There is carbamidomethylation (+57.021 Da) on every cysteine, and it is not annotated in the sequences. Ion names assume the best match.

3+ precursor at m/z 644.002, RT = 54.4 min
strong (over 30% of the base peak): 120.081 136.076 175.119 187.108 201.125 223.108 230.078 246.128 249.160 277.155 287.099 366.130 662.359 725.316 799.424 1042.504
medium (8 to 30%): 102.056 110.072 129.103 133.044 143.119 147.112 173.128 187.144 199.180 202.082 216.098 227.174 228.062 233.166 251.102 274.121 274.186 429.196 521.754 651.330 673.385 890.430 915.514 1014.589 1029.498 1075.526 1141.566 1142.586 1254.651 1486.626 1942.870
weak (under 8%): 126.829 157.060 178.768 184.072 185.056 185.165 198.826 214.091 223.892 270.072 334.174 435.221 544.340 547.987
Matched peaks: 175.12: y1, 274.19: y2, 662.36: y6, 799.42: y7, 1042.50: y9, 521.75: y9++, 1141.57: y10, 1254.65: y11, 230.08: b2, 287.10: b3, 270.07: b3-NH3, 202.08: a2, 334.17: internal-GIY, 102.06: imm. E, 110.07: imm. H, 136.08: imm. Y
Candidate: NDGIYILVNEHSIGMVR
Estimated probability: 99%
Modified residues: none
Molecular formula: C84H136N24O26S
Theoretical neutral mass: 1928.9778 Da
Intensity explained: 35%
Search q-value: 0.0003
Protein match: Aminopeptidase (TPE_0456, S5ZK53)
Measured neutral mass: 1928.984 Da
Residues whose order the peaks leave open: N1-D2, I4-I6, N9-E10, S12-M15

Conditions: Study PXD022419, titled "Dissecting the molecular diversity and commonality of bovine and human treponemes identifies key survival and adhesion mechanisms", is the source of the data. Sample conditions: organism: Treponema pedis; material: cell pellet. Proteins were proteolysed with trypsin. Measurements were performed with Q Exactive as the instrument.